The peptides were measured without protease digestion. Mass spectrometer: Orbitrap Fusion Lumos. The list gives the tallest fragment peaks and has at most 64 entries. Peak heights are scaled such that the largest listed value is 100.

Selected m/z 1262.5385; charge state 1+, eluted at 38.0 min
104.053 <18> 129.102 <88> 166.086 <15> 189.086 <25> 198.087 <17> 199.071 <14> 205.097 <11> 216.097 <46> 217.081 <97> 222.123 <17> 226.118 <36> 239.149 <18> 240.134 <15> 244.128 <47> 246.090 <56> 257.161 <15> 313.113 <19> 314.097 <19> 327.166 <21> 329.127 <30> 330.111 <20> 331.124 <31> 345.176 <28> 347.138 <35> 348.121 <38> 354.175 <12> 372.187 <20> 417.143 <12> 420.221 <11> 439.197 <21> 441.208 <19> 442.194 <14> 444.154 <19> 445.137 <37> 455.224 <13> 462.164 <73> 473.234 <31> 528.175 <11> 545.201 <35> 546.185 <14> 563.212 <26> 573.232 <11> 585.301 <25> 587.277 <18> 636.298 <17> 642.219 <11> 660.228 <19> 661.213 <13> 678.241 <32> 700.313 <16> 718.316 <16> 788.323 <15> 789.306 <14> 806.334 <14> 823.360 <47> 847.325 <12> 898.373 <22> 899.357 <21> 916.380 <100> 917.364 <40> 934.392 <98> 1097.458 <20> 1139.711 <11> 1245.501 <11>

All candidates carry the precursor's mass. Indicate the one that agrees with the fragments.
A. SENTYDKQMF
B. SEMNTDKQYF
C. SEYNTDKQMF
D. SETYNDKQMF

Answer: B, SEMNTDKQYF.

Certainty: almost certain
What each peak is: 104.053 (immonium M); 166.086 (y1); 189.086 (a2); 198.087 (internal NT-H2O); 216.097 (internal NT); 217.081 (b2); 244.128 (internal DK); 246.090 (internal MN); 257.161 (internal KQ); 313.113 (internal NTD-H2O); 327.166 (internal TDK-H2O); 329.127 (internal MNT-H2O); 331.124 (internal NTD); 345.176 (internal TDK); 347.138 (internal MNT); 348.121 (b3); 372.187 (internal DKQ); 420.221 (internal KQY); 439.197 (y3-H2O); 462.164 (b4); 473.234 (internal TDKQ); 545.201 (b5-H2O); 546.185 (b5-NH3); 563.212 (b5); 585.301 (y4); 660.228 (b6-H2O); 661.213 (b6-NH3); 678.241 (b6); 788.323 (b7-H2O); 789.306 (b7-NH3); 806.334 (b7); 916.380 (b8-H2O); 917.364 (b8-NH3); 934.392 (b8); 1097.458 (b9); 1245.501 (precursor-NH3)